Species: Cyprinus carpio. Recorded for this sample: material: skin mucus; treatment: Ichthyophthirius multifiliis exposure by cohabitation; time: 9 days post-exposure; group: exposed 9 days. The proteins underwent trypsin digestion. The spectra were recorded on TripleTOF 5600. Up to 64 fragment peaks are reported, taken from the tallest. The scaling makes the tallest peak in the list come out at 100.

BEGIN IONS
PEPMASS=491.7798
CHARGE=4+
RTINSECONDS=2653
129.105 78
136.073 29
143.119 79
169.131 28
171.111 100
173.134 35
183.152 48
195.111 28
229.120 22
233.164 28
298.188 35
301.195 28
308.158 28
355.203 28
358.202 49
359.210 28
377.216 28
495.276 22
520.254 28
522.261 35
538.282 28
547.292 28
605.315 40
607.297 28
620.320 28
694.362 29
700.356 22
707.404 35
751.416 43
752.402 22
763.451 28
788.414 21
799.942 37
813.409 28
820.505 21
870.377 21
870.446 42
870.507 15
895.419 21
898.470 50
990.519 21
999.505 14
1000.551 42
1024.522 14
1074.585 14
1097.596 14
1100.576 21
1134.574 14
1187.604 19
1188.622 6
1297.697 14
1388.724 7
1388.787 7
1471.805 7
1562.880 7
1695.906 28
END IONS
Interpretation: AVVPPISLSTTFKQHGPGK - 90%
Chemical formula: C90H146N24O25
Calculated monoisotopic mass: 1963.0891 Da
Error: +0.5 ppm
Bond coverage: 7 of 18
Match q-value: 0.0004
Observed mass: 1963.090 Da
Fragment ions: 143.119 (a2) | 171.111 (b2) | 358.202 (y4) | 377.216 (internal TFK) | 694.362 (y13^2) | 751.416 (y7) | 898.470 (y8) | 1100.576 (y10) | 1187.604 (y11)